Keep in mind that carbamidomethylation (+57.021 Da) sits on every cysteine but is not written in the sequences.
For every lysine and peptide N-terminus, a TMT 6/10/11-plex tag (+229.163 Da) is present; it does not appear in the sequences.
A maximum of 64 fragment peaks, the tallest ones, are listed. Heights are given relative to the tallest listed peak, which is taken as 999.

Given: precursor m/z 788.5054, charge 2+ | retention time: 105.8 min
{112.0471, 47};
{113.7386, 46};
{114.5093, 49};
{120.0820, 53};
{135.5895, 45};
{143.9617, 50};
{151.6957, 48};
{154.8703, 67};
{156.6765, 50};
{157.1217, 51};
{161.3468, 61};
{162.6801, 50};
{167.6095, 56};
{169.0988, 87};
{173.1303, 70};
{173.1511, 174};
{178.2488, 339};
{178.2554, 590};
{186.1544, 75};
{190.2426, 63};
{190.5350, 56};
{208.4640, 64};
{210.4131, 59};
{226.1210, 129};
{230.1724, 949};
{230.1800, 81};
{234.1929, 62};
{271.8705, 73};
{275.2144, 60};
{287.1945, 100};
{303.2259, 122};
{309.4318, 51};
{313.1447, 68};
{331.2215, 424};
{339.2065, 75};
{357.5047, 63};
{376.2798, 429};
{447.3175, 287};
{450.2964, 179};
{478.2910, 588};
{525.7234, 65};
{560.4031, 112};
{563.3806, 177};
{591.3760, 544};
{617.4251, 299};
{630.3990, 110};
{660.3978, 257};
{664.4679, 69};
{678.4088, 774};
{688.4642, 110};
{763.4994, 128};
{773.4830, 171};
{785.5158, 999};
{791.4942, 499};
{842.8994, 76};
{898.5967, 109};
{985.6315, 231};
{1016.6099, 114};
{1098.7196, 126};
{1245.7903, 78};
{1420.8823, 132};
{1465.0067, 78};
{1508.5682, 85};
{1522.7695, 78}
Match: TFISLPAGIAK
P(correct): 99%
Other candidates: none close
Modifications: only the fixed ones | Chemical formula: C69[13C]8H128N14[15N]2O18 | Matched intensity: 71% | Backbone bonds with an ion: 10 of 10 | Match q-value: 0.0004 | Protein: SNARE associated Golgi protein (Dhaf_3002, B8FYV2) | Position in protein: 128-138 | Residues the ladder does not order: none
Explained peaks:
{112.0471, 47} [?];
{113.7386, 46} [?];
{114.5093, 49} [?];
{120.0820, 53} [immonium F];
{135.5895, 45} [?];
{143.9617, 50} [?];
{151.6957, 48} [?];
{154.8703, 67} [?];
{156.6765, 50} [?];
{157.1217, 51} [?];
{161.3468, 61} [?];
{162.6801, 50} [?];
{167.6095, 56} [?];
{169.0988, 87} [int. PA];
{173.1303, 70} [?];
{173.1511, 174} [?];
{178.2488, 339} [?];
{178.2554, 590} [?];
{186.1544, 75} [?];
{190.2426, 63} [?];
{190.5350, 56} [?];
{208.4640, 64} [?];
{210.4131, 59} [?];
{226.1210, 129} [int. PAG];
{230.1724, 949} [whole tag];
{230.1800, 81} [?];
{234.1929, 62} [?];
{271.8705, 73} [?];
{275.2144, 60} [?];
{287.1945, 100} [?];
{303.2259, 122} [a1+];
{309.4318, 51} [?];
{313.1447, 68} [?];
{331.2215, 424} [b1+];
{339.2065, 75} [int. LPAG];
{357.5047, 63} [?];
{376.2798, 429} [y1+];
{447.3175, 287} [y2+];
{450.2964, 179} [a2+];
{478.2910, 588} [b2+];
{525.7234, 65} [?];
{560.4031, 112} [y3+];
{563.3806, 177} [a3+];
{591.3760, 544} [b3+];
{617.4251, 299} [y4+];
{630.3990, 110} [?];
{660.3978, 257} [b4-H2O+];
{664.4679, 69} [?];
{678.4088, 774} [b4+];
{688.4642, 110} [y5+];
{763.4994, 128} [a5+];
{773.4830, 171} [b5-H2O+];
{785.5158, 999} [y6+];
{791.4942, 499} [b5+];
{842.8994, 76} [?];
{898.5967, 109} [y7+];
{985.6315, 231} [y8+];
{1016.6099, 114} [b8+];
{1098.7196, 126} [y9+];
{1245.7903, 78} [y10+];
{1420.8823, 132} [?];
{1465.0067, 78} [?];
{1508.5682, 85} [?];
{1522.7695, 78} [?]

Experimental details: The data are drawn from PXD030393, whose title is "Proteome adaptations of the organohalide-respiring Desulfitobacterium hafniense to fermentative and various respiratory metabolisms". The sample derives from Desulfitobacterium hafniense DCB-2. Cell pellets sonicated, SDS-solubilised, FASP digestion with Lys-C/trypsin, TMT10plex labelling, pooled, OFF-Gel fractionation into 12 fractions; nano RP C18 LC on Orbitrap Fusion Lumos, top-speed DDA with HCD. Sample conditions: strain: DCB-2; material: cells; extract: OFF-Gel peptide fraction; fraction: 12. The protease used was trypsin. Instrument and fragmentation method: Orbitrap Fusion Lumos, HCD.